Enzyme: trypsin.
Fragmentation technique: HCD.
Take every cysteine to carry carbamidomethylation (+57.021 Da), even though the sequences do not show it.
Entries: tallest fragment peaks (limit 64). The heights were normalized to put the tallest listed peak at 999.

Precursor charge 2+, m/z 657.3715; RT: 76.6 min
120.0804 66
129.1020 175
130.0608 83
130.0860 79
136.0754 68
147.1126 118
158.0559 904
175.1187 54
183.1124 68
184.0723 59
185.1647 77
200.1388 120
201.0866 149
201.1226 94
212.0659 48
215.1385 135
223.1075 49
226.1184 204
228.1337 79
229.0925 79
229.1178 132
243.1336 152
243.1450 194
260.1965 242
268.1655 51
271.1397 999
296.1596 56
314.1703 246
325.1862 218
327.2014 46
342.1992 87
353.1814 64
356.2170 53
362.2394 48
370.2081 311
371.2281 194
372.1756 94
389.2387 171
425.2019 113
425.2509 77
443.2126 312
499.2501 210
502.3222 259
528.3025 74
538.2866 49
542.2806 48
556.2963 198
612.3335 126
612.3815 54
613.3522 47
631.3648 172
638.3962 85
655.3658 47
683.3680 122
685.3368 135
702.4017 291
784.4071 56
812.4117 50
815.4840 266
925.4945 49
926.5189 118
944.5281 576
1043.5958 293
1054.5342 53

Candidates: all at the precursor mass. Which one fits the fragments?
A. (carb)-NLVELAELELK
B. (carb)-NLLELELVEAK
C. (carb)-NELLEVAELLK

Candidate A, (carb)-NLVELAELELK. b and y ion matches: 18 for A, 4 for B and 6 for C.

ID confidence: 99%
Fragment matches: [(129.1020, "y1-H2O"), (130.0608, "a1"), (130.0860, "y1-NH3"), (147.1126, "y1"), (158.0559, "b1"), (201.0866, "internal AE"), (201.1226, "internal VE-CO"), (215.1385, "internal EL-CO"), (229.1178, "internal VE"), (243.1336, "internal EL"), (243.1450, "a2"), (260.1965, "y2"), (271.1397, "b2"), (296.1596, "internal ELA-H2O"), (314.1703, "internal ELA"), (342.1992, "internal LVE"), (353.1814, "b3-NH3"), (356.2170, "internal LEL"), (370.2081, "b3"), (371.2281, "y3-H2O"), (372.1756, "internal ELE"), (389.2387, "y3"), (443.2126, "internal ELAE"), (499.2501, "b4"), (502.3222, "y4"), (612.3335, "b5"), (613.3522, "y5-H2O"), (631.3648, "y5"), (683.3680, "b6"), (702.4017, "y6"), (812.4117, "b7"), (815.4840, "y7"), (925.4945, "b8"), (926.5189, "y8-H2O"), (944.5281, "y8"), (1043.5958, "y9"), (1054.5342, "b9")]